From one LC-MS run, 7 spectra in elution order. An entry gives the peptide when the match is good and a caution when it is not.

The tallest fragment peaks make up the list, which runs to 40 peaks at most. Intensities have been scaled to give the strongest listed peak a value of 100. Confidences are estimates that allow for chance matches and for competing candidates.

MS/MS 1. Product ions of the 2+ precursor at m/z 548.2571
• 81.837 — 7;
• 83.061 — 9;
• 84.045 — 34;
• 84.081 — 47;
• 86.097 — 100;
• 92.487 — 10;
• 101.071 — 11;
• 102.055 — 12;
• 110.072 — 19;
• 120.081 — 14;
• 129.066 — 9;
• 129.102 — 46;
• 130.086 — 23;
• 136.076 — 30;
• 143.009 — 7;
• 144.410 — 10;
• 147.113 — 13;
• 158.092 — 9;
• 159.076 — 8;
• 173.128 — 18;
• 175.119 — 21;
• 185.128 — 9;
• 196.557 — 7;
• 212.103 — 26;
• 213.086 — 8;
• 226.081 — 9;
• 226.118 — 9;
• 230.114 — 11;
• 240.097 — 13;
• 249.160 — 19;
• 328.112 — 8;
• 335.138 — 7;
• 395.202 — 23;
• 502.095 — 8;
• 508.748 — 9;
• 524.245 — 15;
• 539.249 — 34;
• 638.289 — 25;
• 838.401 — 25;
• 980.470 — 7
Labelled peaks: [(86.097, "imm. L/I"), (539.249, "precursor-H2O++"), (84.045, "imm. E-H2O"), (136.076, "imm. Y"), (638.289, "y5"), (838.401, "y7"), (395.202, "y3"), (175.119, "y1"), (524.245, "y4"), (240.097, "b2-H2O"), (102.055, "imm. E"), (230.114, "a2"), (101.071, "a1"), (158.092, "y1-NH3"), (328.112, "b3-NH3")]
Assignment: QESLNEGYR
ID confidence: firm
Modifications: none
Molecular formula: C45H70N14O18
Matched intensity: 51%
Bonds covered: 5 of 8
Species: Sparus aurata

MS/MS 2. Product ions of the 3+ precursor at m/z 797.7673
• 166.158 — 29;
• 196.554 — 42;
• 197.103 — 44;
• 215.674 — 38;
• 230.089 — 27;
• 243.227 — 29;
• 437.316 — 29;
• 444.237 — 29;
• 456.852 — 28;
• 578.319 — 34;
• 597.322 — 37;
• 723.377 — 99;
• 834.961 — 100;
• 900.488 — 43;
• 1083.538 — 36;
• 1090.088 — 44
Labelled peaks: [(834.961, "y15++"), (723.377, "b7"), (197.103, "b2-NH3"), (900.488, "y8"), (578.319, "b12-NH3++")]
Assignment: GRPPLSDPGVPVYRPATLNTQR
ID confidence: tentative

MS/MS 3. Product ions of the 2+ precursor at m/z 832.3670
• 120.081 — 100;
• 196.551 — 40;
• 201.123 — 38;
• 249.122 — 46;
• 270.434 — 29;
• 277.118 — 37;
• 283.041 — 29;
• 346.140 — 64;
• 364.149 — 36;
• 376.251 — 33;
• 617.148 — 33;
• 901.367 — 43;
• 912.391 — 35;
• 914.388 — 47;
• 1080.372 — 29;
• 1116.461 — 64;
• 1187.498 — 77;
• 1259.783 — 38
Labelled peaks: [(120.081, "imm. F"), (1187.498, "y11"), (346.140, "b3-H2O"), (1116.461, "y10"), (249.122, "a2"), (901.367, "y8"), (201.123, "y2-NH3"), (277.118, "b2"), (364.149, "b3")]
Assignment: FESLASQFSDC[+57.0215]SSAK
ID confidence: good
Modifications: carbamidomethylation on C11
Molecular formula: C70H106N18O27S
Matched intensity: 62%
Bonds covered: 5 of 14
Species: Sparus aurata

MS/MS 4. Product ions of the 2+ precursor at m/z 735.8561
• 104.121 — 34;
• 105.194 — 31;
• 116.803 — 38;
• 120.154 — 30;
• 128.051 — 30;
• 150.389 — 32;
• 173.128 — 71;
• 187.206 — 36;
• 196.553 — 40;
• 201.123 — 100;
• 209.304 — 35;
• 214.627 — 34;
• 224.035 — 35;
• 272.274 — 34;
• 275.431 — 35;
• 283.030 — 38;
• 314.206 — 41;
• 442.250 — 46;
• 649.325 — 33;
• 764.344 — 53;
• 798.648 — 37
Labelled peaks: [(201.123, "b2"), (173.128, "a2"), (764.344, "y5"), (314.206, "b3"), (649.325, "y4")]
Assignment: SLLETYDC[+57.0215]WRK
ID confidence: good
Modifications: carbamidomethylation on C8
Molecular formula: C65H99N17O20S
Matched intensity: 35%
Bonds covered: 4 of 10
Species: Sparus aurata

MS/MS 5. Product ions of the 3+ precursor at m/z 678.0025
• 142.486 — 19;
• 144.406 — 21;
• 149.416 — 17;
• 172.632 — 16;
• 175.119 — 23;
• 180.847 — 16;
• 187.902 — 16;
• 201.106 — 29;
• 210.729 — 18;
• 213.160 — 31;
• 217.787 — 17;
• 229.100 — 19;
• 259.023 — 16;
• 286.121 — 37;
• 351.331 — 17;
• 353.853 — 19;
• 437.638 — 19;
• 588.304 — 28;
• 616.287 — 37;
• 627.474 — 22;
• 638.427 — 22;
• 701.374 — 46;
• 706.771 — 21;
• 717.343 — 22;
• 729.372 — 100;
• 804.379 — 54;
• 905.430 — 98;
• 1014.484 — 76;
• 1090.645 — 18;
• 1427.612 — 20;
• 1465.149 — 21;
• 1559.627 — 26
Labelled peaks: [(729.372, "b6"), (905.430, "y8"), (1014.484, "b9"), (804.379, "y7"), (701.374, "a6"), (286.121, "int. PMG"), (616.287, "b5"), (201.106, "int. PM-CO"), (588.304, "y5"), (175.119, "y1"), (717.343, "y6"), (229.100, "int. PM")]
Assignment: ARDC[+57.0215]IIPMGITSENVAER
ID confidence: good
Modifications: carbamidomethylation on C4
Molecular formula: C83H142N26O29S2
Matched intensity: 59%
Bonds covered: 8 of 17
Species: Sparus aurata

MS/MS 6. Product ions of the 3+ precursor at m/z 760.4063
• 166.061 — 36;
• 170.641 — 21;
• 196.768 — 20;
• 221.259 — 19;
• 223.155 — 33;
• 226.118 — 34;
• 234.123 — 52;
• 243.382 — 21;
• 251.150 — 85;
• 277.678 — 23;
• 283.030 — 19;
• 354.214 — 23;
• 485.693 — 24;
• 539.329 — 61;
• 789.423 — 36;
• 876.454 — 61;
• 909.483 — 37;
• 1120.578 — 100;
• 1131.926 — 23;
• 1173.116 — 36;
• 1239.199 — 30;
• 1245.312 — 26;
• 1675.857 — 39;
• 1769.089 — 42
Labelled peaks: [(1120.578, "y10"), (251.150, "b2"), (876.454, "y8"), (539.329, "y5"), (1675.857, "y15"), (789.423, "y7"), (226.118, "int. PQ"), (223.155, "a2"), (354.214, "int. PQK")]
Assignment: LHPQKPMVVEPFSSYPPLGR
ID confidence: good
Modifications: none
Molecular formula: C106H163N27O27S
Matched intensity: 52%
Bonds covered: 6 of 19

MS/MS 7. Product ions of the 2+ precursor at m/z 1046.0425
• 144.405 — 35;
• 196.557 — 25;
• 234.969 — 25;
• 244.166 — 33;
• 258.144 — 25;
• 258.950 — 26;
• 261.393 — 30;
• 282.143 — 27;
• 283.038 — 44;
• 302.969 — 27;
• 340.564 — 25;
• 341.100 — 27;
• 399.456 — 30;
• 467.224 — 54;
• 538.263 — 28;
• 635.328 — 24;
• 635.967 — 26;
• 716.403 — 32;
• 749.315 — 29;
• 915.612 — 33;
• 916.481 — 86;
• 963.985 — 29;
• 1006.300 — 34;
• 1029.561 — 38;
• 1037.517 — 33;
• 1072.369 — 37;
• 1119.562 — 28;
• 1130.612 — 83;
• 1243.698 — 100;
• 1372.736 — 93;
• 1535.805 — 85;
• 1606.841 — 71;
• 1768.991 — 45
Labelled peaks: [(1243.698, "y11"), (1372.736, "y12"), (916.481, "y8"), (1535.805, "y13"), (1130.612, "y10"), (1606.841, "y14"), (467.224, "b5-H2O"), (1029.561, "y9"), (1037.517, "precursor-NH3++"), (716.403, "y6"), (963.985, "b18-H2O++"), (538.263, "b6-H2O"), (282.143, "b3-H2O"), (258.144, "y2-H2O")]
Assignment: EAVNAAYELTLAEGNRLEK
ID confidence: good
Modifications: none
Molecular formula: C90H147N25O32
Matched intensity: 57%
Bonds covered: 8 of 18

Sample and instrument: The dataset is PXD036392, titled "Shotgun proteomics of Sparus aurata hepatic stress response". The sample under study is from Sparus aurata. Liver proteins extracted in urea/thiourea/CHAPS, cleaned up, SP3 digestion with Trypsin/LysC; 500 ng peptides on nanoLC (50 cm C18 EASY-Spray) coupled to Q Exactive, positive-mode DDA top-10 HCD, label-free. Sample conditions: material: liver; trial: net handling; time: 45 days. Digestion protease: trypsin. The mass spectrometer was Q Exactive.